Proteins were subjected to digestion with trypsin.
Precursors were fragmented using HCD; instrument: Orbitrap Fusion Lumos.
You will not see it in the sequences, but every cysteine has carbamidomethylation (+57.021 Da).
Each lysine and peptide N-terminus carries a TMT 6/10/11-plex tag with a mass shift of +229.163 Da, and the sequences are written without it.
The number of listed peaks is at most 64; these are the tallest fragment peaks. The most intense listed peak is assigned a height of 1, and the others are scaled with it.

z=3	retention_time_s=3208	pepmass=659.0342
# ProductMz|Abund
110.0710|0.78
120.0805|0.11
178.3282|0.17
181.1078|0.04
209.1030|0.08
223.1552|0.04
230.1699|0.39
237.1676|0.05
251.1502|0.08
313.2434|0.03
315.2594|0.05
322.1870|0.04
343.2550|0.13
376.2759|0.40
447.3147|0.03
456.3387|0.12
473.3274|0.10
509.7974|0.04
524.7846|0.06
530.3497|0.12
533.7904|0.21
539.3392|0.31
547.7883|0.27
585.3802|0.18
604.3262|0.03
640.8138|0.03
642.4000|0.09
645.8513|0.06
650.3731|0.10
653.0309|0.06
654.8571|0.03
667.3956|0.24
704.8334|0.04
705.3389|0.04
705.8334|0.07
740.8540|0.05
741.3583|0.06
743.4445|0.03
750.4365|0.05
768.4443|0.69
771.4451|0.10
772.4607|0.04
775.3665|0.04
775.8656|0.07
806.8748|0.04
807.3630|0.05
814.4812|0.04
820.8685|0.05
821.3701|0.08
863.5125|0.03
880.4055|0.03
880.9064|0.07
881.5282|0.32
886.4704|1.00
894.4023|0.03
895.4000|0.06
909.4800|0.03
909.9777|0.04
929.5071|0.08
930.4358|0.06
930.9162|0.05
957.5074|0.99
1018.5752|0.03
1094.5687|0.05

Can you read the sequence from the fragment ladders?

Precursor: m/z 659.0342; charge: 3+; neutral mass: 1974.081 Da.

y ladder, starting at 19.018 for water plus a proton, read from the C-terminus:
y1 376.2759: +357.2581 = K(+229.16)
y2 539.3392: +163.0633 = Y
y3 667.3956: +128.0564 = Q
y4 768.4443: +101.0487 = T
y5 881.5282: +113.0839 = L/I
Delta mass, final y ion to intact peptide (MH+): 1093.56 = a gap, left open

b ladder, read from the N-terminal end, beginning with a proton (1.007):
b1 343.2550: +342.2477 = L/I with the terminal +229.16
b2 456.3387: +113.0837 = L/I
b3 585.3802: +129.0415 = E
b4 642.4000: +57.0198 = G
b5 771.4451: +129.0451 = E
b6 886.4704: +115.0253 = D
b7 957.5074: +71.0370 = A
b8 1094.5687: +137.0613 = H

The spectrum matches LLEGEDAHLTQYK, whose calculated mass is 1974.083 Da. The mass differences alone cannot distinguish L from I.

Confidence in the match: very high, 99%
Assigned peaks:
y1 376.28
y2 539.34
y3 667.40
y4 768.44
y5 881.53
y6^2+ 509.80
b1 343.26
b2 456.34
b3 585.38
b4 642.40
b5 771.45
b6 886.47
b7 957.51
b8 1094.57
b8^2+ 547.79
b9^2+ 604.33
b10^2+ 654.86
y3-NH3 650.37
y4-H2O 750.44
y5-H2O 863.51
b10-H2O^2+ 645.85
a1 315.26
a5 743.44
a7 929.51
parent-H2O^3+ 653.03
int. AH-CO 181.11
int. AH 209.10
int. HL-CO 223.16
int. HL 251.15
int. AHL 322.19
immonium H 110.07
tag ion 230.17